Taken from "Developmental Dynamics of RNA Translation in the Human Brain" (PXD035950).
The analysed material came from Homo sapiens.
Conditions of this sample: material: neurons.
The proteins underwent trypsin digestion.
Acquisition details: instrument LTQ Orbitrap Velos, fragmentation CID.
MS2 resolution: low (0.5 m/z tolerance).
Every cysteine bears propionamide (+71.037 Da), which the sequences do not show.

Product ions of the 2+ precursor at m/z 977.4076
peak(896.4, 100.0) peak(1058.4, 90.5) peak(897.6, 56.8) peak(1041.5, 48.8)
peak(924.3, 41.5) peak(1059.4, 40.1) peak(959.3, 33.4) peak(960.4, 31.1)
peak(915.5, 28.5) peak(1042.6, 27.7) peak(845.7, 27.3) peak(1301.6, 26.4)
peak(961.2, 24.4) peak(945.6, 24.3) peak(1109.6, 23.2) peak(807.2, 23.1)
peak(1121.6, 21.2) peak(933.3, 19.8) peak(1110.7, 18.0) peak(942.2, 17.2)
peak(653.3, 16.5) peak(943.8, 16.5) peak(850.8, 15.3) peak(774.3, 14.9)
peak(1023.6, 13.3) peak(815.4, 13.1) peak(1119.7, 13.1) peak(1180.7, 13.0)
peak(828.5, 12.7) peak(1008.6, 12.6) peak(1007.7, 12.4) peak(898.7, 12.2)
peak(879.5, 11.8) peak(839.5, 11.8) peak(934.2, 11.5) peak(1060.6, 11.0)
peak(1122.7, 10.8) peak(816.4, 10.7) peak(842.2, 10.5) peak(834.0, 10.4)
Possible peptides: {"YYDM(ox)NAANVGWNNSTFA": "90%"}
Modified residues: oxidation on M4 | Elemental formula: C86H116N22O29S | Bond coverage: 6 of 16 | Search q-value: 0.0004 | Organism: Homo sapiens | Observed mass: 1952.801 Da | Peptide ends: one end was not made by the enzyme
Ion assignments:
peak(896.4, 100.0)(y8) peak(1058.4, 90.5)(b9) peak(897.6, 56.8)(?) peak(1041.5, 48.8)(?)
peak(924.3, 41.5)(?) peak(1059.4, 40.1)(b9 iso1) peak(959.3, 33.4)(b8) peak(960.4, 31.1)(?)
peak(915.5, 28.5)(?) peak(1042.6, 27.7)(?) peak(845.7, 27.3)(?) peak(1301.6, 26.4)(b11)
peak(961.2, 24.4)(?) peak(945.6, 24.3)(?) peak(1109.6, 23.2)(y10) peak(807.2, 23.1)(?)
peak(1121.6, 21.2)(?) peak(933.3, 19.8)(?) peak(1110.7, 18.0)(y10 iso1) peak(942.2, 17.2)(?)
peak(653.3, 16.5)(y6) peak(943.8, 16.5)(?) peak(850.8, 15.3)(?) peak(774.3, 14.9)(b6)
peak(1023.6, 13.3)(?) peak(815.4, 13.1)(?) peak(1119.7, 13.1)(?) peak(1180.7, 13.0)(?)
peak(828.5, 12.7)(?) peak(1008.6, 12.6)(?) peak(1007.7, 12.4)(?) peak(898.7, 12.2)(?)
peak(879.5, 11.8)(?) peak(839.5, 11.8)(y7) peak(934.2, 11.5)(?) peak(1060.6, 11.0)(?)
peak(1122.7, 10.8)(?) peak(816.4, 10.7)(?) peak(842.2, 10.5)(?) peak(834.0, 10.4)(?)